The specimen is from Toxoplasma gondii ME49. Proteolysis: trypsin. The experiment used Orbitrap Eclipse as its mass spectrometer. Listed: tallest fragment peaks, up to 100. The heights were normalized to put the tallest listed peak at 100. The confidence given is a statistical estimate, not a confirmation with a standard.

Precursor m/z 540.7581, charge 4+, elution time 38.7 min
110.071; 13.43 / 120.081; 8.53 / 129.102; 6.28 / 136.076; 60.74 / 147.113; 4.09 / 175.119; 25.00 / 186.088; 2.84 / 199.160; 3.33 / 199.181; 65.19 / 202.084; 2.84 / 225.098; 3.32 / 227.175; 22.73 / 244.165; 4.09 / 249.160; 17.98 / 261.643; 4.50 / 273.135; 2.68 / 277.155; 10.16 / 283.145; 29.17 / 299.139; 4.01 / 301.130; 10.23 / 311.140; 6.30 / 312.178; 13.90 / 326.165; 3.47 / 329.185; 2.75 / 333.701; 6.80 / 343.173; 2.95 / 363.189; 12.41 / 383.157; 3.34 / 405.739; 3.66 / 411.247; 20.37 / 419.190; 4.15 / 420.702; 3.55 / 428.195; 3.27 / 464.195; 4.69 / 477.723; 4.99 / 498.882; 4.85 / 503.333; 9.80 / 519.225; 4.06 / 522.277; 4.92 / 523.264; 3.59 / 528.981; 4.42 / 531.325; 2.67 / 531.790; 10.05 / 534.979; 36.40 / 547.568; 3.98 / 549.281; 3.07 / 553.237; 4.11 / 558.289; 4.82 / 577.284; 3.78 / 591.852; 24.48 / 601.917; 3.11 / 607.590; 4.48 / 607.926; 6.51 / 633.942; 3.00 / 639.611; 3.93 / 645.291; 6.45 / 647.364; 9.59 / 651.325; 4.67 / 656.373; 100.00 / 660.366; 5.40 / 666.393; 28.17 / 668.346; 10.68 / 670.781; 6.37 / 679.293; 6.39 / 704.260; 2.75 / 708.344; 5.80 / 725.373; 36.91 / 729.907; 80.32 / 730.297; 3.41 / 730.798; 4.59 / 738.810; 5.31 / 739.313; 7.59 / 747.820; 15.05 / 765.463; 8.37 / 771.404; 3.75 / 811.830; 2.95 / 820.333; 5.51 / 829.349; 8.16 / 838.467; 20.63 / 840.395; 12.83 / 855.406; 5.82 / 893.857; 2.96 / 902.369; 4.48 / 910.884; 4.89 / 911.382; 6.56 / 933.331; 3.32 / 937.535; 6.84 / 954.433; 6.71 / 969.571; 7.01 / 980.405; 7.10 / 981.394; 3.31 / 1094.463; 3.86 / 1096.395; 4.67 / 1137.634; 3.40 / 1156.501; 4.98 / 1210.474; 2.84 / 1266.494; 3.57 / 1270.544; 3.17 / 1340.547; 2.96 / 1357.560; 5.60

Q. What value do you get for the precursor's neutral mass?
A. From (m/z − 1.00728) × 4 we get 2159.003 Da.

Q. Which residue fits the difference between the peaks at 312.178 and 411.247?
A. gap=99.069; residue=valine (V); residue mass=99.068

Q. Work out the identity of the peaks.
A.
y1	175.119
y2	312.178
y3	411.247
y5	668.346
y6	725.373
y6++	363.189
y7	840.395
y7++	420.702
y8	954.433
y8++	477.723
y10	1156.501
y11	1270.544
y12	1357.560
y12++	679.293
y13++	747.820
y13+++	498.882
y14++	829.349
y14+++	553.237
y15++	910.884
y15+++	607.590
y16+++	645.291
b2	227.175
b5	666.393
y4-H2O	522.277
y4-NH3	523.264
y4-H2O++	261.643
y5-NH3	651.325
y5-NH3++	326.165
y6-NH3	708.344
y12-NH3	1340.547
y12-NH3++	670.781
y13-H2O++	738.810
y13-NH3++	739.313
y15-NH3++	902.369
a2	199.181
GQ internal	186.088
SN internal	202.084
HS internal	225.098
LY-CO internal	249.160
YH-CO internal	273.135
LY internal	277.155
YH internal	301.130
YYH internal	464.195
Imm-H	110.071
Imm-Y	136.076
y15+++ 13C	607.926
y15++ 13C	911.382

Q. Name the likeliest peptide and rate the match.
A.
- LLLYYHSNSDNDGQEVHR, 99%

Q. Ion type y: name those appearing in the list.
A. y1, y2, y3, y5, y6, y7, y8, y10, y11, y12, y13, y14, y15 and y16.

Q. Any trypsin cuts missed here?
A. Zero missed sites.

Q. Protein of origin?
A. Transmembrane 9 superfamily member (TGME49_290940, S8GHX4), residues 184 to 201.

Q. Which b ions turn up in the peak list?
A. b2 and b5.